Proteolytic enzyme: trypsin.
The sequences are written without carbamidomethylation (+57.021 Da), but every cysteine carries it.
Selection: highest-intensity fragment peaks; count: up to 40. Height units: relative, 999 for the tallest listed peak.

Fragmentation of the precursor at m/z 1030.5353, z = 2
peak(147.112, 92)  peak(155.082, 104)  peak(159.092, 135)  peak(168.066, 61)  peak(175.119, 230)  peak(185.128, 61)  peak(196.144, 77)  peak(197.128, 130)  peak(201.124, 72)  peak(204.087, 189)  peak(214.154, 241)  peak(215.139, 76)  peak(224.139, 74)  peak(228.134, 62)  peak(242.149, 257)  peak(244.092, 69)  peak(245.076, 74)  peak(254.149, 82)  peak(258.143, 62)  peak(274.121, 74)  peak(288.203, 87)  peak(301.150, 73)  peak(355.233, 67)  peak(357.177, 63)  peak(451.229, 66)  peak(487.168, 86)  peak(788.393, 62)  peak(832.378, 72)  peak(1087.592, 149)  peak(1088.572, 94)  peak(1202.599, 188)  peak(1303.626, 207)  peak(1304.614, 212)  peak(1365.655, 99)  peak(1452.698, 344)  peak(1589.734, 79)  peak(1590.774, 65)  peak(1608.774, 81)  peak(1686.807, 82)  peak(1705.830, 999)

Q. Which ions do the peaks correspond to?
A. 175.119 y1 +R | 288.203 y2 +I | 1202.599 y10 | 1365.655 y11 +Y | 1452.698 y12 +S | 1608.774 y14 +GV | 1705.830 y15 +P | 242.149 b2 +QI | 355.233 b3 +I | 1590.774 y14-H2O | 224.139 b2-H2O | 214.154 a2 | 155.082 int(PG) | 228.134 int(NI) | 244.092 int(EN) | 245.076 int(DE) | 254.149 int(PGV) | 357.177 int(LEN)

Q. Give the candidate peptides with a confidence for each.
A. QIIPGVSYDEQSVLENIR, near certain, 99%

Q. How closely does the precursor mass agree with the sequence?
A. That is an error of -1.2 ppm, since the calculated m/z is 1030.5366.

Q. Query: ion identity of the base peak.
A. The peak at m/z 1705.830 comes from y15, that is, the last 15 residues (PGVSYDEQSVLENIR), charge 1+.

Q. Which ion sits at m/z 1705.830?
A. At m/z 1705.830 the ion is y15, which denotes the last 15 residues (PGVSYDEQSVLENIR), charge 1+.

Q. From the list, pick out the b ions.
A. b2 and b3.